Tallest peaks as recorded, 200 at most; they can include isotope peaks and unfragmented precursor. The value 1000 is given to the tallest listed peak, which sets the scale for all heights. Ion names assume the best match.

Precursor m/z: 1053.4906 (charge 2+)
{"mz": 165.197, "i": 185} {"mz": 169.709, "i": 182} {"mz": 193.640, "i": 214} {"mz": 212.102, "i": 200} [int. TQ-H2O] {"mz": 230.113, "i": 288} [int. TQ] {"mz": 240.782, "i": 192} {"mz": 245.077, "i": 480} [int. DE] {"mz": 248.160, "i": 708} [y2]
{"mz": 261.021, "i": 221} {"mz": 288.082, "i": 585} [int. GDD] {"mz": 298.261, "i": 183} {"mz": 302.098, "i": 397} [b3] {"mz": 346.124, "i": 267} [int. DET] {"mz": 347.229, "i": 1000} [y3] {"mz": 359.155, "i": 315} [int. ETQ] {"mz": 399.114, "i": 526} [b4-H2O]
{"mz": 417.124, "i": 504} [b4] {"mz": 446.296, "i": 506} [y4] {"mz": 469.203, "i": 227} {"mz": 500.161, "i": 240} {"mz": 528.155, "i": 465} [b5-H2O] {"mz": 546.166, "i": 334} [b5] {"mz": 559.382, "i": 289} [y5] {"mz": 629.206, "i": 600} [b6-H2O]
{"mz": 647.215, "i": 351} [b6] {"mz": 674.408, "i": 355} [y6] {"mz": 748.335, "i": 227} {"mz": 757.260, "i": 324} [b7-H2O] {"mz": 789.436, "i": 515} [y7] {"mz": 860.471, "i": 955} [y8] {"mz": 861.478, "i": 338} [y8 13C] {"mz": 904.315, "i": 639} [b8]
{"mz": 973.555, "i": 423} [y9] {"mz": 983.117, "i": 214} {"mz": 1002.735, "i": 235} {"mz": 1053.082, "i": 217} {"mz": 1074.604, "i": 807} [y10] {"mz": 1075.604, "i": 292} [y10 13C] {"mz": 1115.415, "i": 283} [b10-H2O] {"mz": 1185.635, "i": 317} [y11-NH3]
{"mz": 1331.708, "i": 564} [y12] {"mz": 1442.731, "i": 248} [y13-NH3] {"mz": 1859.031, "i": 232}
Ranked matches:
1) [+42.0106]-SGDDETQEQTIADDLVVTK | firm
Chemical formula: C86H140N22O39
Calculated mass: 2104.9648 Da
Share of listed intensity explained: 83%
Bonds covered: 15 of 18
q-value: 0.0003
Organism: Sparus aurata
Order not shown by the fragments: S1-D3, T18-K19

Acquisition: Taxon: Sparus aurata. Recorded for this sample: material: skin mucus; treatment: hypoxia. Digestion was done with trypsin. Data acquired on Q Exactive.